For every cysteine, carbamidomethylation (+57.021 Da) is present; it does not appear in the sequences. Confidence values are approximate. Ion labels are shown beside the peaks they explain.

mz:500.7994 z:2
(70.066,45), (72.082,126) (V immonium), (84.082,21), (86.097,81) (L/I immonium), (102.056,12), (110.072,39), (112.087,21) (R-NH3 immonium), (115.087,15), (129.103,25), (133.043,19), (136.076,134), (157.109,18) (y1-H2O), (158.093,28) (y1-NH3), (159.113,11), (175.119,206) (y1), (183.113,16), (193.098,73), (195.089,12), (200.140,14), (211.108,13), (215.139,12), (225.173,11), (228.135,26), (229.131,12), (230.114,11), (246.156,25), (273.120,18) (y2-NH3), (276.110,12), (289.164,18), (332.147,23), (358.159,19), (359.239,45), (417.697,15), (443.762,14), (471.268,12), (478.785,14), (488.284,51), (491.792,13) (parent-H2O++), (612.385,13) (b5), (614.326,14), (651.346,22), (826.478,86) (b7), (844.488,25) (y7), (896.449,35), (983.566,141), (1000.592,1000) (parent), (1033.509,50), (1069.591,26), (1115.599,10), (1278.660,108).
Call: RLQTIVDR (prob. 0.90)
Calculated monoisotopic mass: 999.5825 Da
Mass error: +1.7 ppm
Explained intensity: 58%
Bonds covered: 3 of 7
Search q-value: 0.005
Protein: RNB domain-containing protein (SMACR_07544, A0A8S8ZWR5)
Taxon: Sordaria macrospora
Precursor neutral mass: 999.584 Da

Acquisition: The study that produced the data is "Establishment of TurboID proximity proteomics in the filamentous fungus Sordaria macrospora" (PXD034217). The sample was prepared from Sordaria macrospora. Recorded for this sample: material: mycelium; medium: Sordaria Westergaard's medium with 50 nM biotin and 40 mg/L arginine; time: 4 days growth; treatment: biotin boost 10 µM, 30 min; extract: biotin affinity purification (Strep-Tactin). Digestion protease: trypsin. Spectrometer: Q Exactive HF. Where isotope peaks gave a fragment's charge, it was converted to its singly charged m/z.